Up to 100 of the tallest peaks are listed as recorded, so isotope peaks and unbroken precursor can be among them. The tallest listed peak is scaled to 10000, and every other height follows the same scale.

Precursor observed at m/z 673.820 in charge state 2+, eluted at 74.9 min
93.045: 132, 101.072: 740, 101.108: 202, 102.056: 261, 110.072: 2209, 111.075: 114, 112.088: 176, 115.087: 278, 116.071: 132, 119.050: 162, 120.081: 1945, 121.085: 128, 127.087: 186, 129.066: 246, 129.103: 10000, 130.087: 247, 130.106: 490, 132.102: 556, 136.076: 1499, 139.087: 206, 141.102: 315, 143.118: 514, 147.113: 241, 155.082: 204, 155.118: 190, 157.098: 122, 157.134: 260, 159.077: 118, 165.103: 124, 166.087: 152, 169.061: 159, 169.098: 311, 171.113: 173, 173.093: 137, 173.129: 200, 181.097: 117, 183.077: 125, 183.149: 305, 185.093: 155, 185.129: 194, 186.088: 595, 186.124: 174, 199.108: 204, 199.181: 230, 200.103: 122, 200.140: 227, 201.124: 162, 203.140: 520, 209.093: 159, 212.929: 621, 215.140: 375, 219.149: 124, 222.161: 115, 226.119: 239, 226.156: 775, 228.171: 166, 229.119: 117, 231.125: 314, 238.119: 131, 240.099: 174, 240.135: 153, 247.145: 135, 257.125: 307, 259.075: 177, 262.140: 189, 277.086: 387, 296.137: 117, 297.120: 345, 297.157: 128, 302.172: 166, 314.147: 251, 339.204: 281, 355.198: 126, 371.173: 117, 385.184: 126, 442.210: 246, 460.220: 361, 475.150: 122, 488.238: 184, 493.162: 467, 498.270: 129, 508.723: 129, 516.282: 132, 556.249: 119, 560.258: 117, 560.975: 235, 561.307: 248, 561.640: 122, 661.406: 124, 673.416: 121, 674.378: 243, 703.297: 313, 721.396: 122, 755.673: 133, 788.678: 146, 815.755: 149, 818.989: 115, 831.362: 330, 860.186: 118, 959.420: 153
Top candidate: M[Oxidation]ETDPLQQGQAL
Conf.: 90%
Modifications: oxidation on M1; Chemical formula: C55H91N15O22S; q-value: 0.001; Source protein: Guanine nucleotide-binding protein-like 3-like protein (GNL3L, Q9NVN8); Protein positions: 530-541; Stretches of unproven order: M1-E2, T3-D4, P5-L6, G9-Q10
Marked peaks: 101.07 immonium Q, 132.10 y1, 203.14 y2, 493.16 b4, 277.09 b2, 831.36 b7, 703.30 b6, 102.06 immonium E, 185.13 y2-18, 259.08 b2-18, 959.42 b8, 516.28 y5, 475.15 b4-18

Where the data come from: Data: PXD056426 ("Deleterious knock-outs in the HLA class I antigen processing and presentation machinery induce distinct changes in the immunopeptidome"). Species sampled: Homo sapiens. Enzyme: none (no digestion step). For these measurements the instrument was Q Exactive HF and fragmentation was done by HCD.